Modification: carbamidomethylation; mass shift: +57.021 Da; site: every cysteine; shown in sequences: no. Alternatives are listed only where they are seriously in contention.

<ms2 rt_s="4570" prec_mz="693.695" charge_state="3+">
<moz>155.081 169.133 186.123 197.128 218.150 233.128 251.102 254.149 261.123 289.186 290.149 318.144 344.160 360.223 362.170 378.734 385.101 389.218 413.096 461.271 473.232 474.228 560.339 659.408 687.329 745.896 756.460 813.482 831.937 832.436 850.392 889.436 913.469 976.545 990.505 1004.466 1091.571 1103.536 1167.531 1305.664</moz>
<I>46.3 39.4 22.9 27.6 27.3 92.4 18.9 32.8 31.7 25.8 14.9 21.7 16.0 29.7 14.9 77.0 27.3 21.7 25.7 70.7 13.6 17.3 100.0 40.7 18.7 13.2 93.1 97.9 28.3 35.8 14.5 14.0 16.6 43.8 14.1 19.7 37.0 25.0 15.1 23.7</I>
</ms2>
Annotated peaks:
ion	m/z
y2	218.150
y3	289.186
y4	360.223
y5	461.271
y6	560.339
y7	659.408
y8	756.460
y8^2	378.734
y9	813.482
y10	976.545
y11	1091.571
y13	1305.664
y15^2	745.896
y17^2	831.937
y18^2	913.469
y20^2	990.505
b3	254.149
b9	889.436
b11	1103.536
internal-GP	155.081
internal-PV-28	169.133
internal-GK	186.123
internal-PV	197.128
internal-PY-28	233.128
internal-PY	261.123
internal-GPY	318.144
internal-PYT-18	344.160
internal-PYT	362.170
y17^2 iso1	832.436
ID: VGPYTAGKDVDYGPVVTAAAK, very high
Monoisotopic mass: 2078.0684 Da; Intensity explained: 85%; Backbone bonds with an ion: 16 of 20; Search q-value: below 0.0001; Species: Ruegeria pomeroyi; Order taken from the database: G2-P3, T5-A6, G7-K8, A20-K21

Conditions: The study's record names Alteromonas macleodii and Ruegeria pomeroyi DSS-3. Recorded for this sample: strain: DSS-3; material: cells; medium: acetate. Protease used: trypsin. Which instrument? Orbitrap Fusion.